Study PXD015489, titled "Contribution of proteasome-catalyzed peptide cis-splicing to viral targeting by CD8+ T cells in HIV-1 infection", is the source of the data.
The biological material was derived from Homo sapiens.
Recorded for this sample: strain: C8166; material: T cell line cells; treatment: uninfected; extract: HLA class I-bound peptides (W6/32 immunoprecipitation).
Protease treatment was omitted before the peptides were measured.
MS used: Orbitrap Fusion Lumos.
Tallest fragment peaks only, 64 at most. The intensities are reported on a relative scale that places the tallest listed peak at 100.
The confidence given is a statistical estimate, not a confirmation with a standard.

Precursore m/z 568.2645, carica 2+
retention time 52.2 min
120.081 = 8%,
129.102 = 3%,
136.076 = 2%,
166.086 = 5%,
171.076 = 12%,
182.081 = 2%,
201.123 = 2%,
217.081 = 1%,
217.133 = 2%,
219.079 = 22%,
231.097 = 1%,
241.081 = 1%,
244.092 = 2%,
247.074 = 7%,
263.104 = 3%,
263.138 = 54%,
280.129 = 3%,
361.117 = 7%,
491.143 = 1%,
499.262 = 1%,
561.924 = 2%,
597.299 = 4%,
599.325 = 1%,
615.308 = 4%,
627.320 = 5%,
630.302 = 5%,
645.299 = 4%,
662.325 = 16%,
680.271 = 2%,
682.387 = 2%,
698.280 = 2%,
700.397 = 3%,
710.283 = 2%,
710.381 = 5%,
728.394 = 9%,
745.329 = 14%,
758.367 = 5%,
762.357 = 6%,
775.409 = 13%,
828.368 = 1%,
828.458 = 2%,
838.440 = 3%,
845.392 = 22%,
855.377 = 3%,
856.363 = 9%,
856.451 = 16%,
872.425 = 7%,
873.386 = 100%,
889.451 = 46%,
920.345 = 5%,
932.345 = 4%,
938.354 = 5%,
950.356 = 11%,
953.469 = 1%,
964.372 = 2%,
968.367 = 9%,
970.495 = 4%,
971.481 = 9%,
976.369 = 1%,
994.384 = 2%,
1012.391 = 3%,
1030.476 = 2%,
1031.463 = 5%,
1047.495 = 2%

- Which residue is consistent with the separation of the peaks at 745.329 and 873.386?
  The gap amounts to 128.057; the matching residue is glutamine (Q) at residue mass 128.059.

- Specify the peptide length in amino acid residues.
  A total of 9 residues.

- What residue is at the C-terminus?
  Residue: phenylalanine (F).

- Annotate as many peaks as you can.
  166.09 -> y1 +F | 263.14 -> y2 +P | 662.33 -> y5 +RDQ | 775.41 -> y6 +I | 889.45 -> y7 +N | 247.07 -> b2 +DM | 361.12 -> b3 +N | 630.30 -> b5 +IR | 745.33 -> b6 +D | 873.39 -> b7 +Q | 645.30 -> y5-NH3 | 872.43 -> y7-NH3 | 855.38 -> b7-H2O | 856.36 -> b7-NH3 | 219.08 -> a2 | 845.39 -> a7 | 244.09 -> int(DQ) | 499.26 -> int(NIRD) | 120.08 -> imm(F)

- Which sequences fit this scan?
  DMNIRDQPF (99%)

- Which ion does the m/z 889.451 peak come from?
  The signal at m/z 889.451 is annotated y7: the last 7 residues (NIRDQPF), charge 1+.